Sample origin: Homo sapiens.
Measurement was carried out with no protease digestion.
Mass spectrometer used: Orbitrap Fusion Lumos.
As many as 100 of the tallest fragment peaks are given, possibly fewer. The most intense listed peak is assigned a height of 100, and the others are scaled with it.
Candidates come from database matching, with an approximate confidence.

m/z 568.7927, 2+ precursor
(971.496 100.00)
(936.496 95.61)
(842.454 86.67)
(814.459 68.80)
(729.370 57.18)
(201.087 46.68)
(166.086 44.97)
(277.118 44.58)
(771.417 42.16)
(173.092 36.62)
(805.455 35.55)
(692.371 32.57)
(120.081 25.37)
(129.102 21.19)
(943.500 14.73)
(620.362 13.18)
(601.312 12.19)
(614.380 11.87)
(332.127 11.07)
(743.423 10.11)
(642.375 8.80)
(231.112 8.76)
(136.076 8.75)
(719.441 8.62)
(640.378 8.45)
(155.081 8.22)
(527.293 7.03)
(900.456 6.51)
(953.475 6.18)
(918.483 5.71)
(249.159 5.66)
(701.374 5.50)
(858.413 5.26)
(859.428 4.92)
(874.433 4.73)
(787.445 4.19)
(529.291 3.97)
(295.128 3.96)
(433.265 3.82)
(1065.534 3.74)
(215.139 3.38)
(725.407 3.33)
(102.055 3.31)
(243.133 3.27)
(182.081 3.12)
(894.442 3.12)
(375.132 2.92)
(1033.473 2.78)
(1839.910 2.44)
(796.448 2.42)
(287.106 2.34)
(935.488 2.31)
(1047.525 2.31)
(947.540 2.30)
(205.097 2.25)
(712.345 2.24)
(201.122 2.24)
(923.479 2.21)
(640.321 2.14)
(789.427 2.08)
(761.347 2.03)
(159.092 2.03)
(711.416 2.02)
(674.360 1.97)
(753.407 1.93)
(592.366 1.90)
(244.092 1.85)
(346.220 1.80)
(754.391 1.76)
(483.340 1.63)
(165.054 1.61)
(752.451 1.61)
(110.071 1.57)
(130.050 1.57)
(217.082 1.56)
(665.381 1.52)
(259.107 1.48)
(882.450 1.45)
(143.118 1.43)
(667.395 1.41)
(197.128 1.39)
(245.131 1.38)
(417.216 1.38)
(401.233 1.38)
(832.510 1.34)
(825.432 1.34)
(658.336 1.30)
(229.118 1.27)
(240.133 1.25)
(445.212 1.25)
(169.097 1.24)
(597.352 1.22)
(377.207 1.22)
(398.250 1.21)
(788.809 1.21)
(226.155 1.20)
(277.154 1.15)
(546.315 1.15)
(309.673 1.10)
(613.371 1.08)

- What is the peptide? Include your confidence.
  AEMIRQIEF, 99%

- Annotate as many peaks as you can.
  166.086: y1 | 295.128: y2 | 692.371: y5 | 805.455: y6 | 936.496: y7 | 1065.534: y8 | 201.087: b2 | 332.127: b3 | 445.212: b4 | 601.312: b5 | 729.370: b6 | 842.454: b7 | 971.496: b8 | 277.118: y2-H2O | 674.360: y5-H2O | 787.445: y6-H2O | 918.483: y7-H2O | 1047.525: y8-H2O | 712.345: b6-NH3 | 825.432: b7-NH3 | 173.092: a2 | 417.216: a4 | 701.374: a6 | 814.459: a7 | 943.500: a8 | 215.139: IE-CO internal | 243.133: IE internal | 245.131: MI internal | 398.250: IRQ internal | 401.233: MIR internal | 527.293: RQIE internal | 529.291: MIRQ internal | 102.055: imm(E) | 120.081: imm(F)